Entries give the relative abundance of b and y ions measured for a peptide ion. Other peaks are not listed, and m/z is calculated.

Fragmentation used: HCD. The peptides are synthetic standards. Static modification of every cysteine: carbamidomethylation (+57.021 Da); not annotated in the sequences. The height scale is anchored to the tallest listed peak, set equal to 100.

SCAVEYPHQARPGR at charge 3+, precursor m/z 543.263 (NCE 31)
175.119	1	y1
248.070	21	b2
319.107	21	b3
329.193	4	y3
411.228	4	y7++
418.175	3	b4
459.754	29	y8++
541.286	41	y9++
605.807	55	y10++
655.342	59	y11++
690.860	100	y12++
770.875	2	y13++

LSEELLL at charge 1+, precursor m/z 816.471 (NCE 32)
132.102	1	y1
201.123	16	b2
245.186	10	y2
330.166	16	b3
358.270	1	y3
459.209	100	b4
572.293	40	b5
685.377	6	b6
703.387	2	y6

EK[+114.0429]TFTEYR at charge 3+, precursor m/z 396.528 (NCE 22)
175.119	8	y1
237.121	2	b3++
284.640	17	y4++
338.182	57	y2
361.179	3	b5++
372.188	13	b2
467.225	91	y3
473.235	12	b3
568.273	100	y4
620.304	8	b4
715.341	10	y5
721.352	4	b5
816.389	3	y6

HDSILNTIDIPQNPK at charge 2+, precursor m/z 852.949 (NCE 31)
147.113	6	y1
244.166	40	y2
253.093	59	b2
340.125	21	b3
358.208	20	y3
453.209	26	b4
486.267	3	y4
566.293	38	b5
583.320	100	y5
680.336	13	b6
696.404	28	y6
731.370	2	b13++
781.384	9	b7
811.431	14	y7
894.468	7	b8
924.515	10	y8
1009.495	32	b9
1025.563	11	y9
1122.579	31	b10
1139.605	19	y10
1252.690	17	y11
1347.690	3	b12
1365.774	4	y12
1452.806	11	y13
1461.733	4	b13
1567.833	5	y14

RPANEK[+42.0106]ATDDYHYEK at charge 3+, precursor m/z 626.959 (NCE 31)
147.113	30	y1
254.161	17	b2
276.155	19	y2
288.642	7	y4++
325.198	19	b3
369.698	48	b6++
405.217	42	b7++
427.688	20	y6++
455.741	19	b8++
485.201	6	y7++
535.725	32	y8++
568.284	75	b5
571.243	6	y9++
576.278	42	y4
720.818	22	y11++
738.389	78	b6
739.341	56	y5
802.360	5	b13++
809.426	70	b7
854.368	42	y6
866.882	7	b14++
1025.501	7	b9
1070.443	100	y8
1140.528	26	b10
1141.480	85	y9
1303.591	19	b11

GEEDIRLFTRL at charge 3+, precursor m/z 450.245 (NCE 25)
187.071	16	b2
389.251	3	y3
403.256	8	y6++
459.798	35	y7++
517.311	23	y8++
536.319	3	y4
581.833	100	y9++
649.403	1	y5

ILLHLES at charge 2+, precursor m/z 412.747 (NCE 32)
106.050	33	y1
227.175	30	b2
477.318	67	b4
485.235	100	y4
590.402	7	b5
598.320	44	y5
711.404	42	y6

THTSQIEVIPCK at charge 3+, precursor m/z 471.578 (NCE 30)
147.113	2	y1
239.114	13	b2
278.130	3	b5++
307.143	12	y2
334.672	2	b6++
340.162	5	b3
399.193	3	b7++
404.196	100	y3
427.194	3	b4
517.280	14	y4
555.252	35	b5
616.349	17	y5
668.336	14	b6
745.391	11	y6
797.379	15	b7
896.447	6	b8